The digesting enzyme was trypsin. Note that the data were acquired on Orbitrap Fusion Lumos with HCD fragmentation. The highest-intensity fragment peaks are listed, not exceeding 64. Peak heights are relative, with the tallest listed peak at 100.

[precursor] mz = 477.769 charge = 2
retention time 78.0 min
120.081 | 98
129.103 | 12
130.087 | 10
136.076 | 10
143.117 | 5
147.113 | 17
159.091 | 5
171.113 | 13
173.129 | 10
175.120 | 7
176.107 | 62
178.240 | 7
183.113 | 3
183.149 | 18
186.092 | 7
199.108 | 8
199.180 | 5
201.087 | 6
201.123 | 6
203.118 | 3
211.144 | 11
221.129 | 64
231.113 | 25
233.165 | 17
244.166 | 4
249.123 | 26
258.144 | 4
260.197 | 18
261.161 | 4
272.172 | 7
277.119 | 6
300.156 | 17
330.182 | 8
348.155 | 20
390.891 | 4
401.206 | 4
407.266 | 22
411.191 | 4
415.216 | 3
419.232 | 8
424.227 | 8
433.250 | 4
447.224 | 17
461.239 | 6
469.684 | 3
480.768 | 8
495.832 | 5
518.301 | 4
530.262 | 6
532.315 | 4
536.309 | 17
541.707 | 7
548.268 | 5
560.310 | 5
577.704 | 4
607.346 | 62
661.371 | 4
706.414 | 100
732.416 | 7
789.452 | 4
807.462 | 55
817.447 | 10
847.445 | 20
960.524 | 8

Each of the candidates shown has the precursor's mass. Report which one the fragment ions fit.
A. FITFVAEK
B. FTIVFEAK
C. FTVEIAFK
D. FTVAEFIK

Candidate D: FTVAEFIK. Ion types: b and y; matched: 3 for A, 4 for B, 5 for C and 10 for D.

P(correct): 99%
Assignments: 147.113 [y1], 260.197 [y2], 407.266 [y3], 536.309 [y4], 607.346 [y5], 706.414 [y6], 807.462 [y7], 249.123 [b2], 419.232 [b4], 548.268 [b5], 129.103 [y1-18], 130.087 [y1-17], 518.301 [y4-18], 789.452 [y7-18], 231.113 [b2-18], 330.182 [b3-18], 530.262 [b5-18], 221.129 [a2], 143.117 [int. VA-28], 171.113 [int. VA], 173.129 [int. TV-28], 183.113 [int. TV-18], 201.087 [int. AE], 201.123 [int. TV], 233.165 [int. FI-28], 261.161 [int. FI], 277.119 [int. EF], 300.156 [int. VAE], 348.155 [int. AEF], 401.206 [int. TVAE], 447.224 [int. VAEF], 461.239 [int. AEFI], 120.081 [Imm-F]